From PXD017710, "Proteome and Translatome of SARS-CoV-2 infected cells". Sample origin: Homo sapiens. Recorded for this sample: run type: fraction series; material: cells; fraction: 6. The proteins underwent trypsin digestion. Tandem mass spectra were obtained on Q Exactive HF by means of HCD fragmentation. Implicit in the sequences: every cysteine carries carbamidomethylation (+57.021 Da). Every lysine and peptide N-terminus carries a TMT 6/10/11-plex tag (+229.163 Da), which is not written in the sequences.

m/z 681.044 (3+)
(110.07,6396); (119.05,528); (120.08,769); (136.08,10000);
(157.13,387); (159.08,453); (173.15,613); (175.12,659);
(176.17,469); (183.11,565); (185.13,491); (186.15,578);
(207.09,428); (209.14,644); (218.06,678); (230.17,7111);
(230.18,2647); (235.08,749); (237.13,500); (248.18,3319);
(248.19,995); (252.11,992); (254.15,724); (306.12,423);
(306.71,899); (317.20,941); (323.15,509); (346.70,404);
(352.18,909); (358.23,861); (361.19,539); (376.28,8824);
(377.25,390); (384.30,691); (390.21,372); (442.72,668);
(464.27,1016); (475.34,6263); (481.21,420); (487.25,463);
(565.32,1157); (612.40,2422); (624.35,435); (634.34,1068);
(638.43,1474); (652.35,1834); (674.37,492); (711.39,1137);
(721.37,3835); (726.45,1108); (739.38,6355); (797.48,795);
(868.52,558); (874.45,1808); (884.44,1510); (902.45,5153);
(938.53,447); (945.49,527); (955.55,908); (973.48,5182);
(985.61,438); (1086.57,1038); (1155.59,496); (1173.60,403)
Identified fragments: 376.28 -> y_1, 475.34 -> y_2, 612.40 -> y_3, 306.71 -> y_3(2+), 726.45 -> y_4, 797.48 -> y_5, 868.52 -> y_6, 955.55 -> y_7, 317.20 -> b_1, 464.27 -> b_2, 565.32 -> b_3, 652.35 -> b_4, 739.38 -> b_5, 902.45 -> b_6, 973.48 -> b_7, 1086.57 -> b_8, 1173.60 -> b_9, 938.53 -> y_7-NH3, 634.34 -> b_4-H2O, 721.37 -> b_5-H2O, 884.44 -> b_6-H2O, 1155.59 -> b_9-H2O, 624.35 -> a_4, 711.39 -> a_5, 874.45 -> a_6, 945.49 -> a_7, 157.13 -> int(AI-CO), 159.08 -> int(SA), 185.13 -> int(AI), 209.14 -> int(HV-CO), 237.13 -> int(HV), 252.11 -> int(NH), 323.15 -> int(ANH), 110.07 -> immonium H, 120.08 -> immonium F, 136.08 -> immonium Y, 230.17 -> cleaved tag
Proposed peptide: SFTSSYAISAANHVK (near certain)
Modified residues: only the fixed ones
Molecular formula: C86[13C]8H147N21[15N]2O27
Calculated monoisotopic mass: 2040.1046 Da
Bond coverage: 14 of 14
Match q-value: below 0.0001
Protein: cGMP-inhibited 3',5'-cyclic phosphodiesterase 3A (PDE3A, Q14432)
Neutral mass: 2040.110 Da
Residues whose order the peaks leave open: none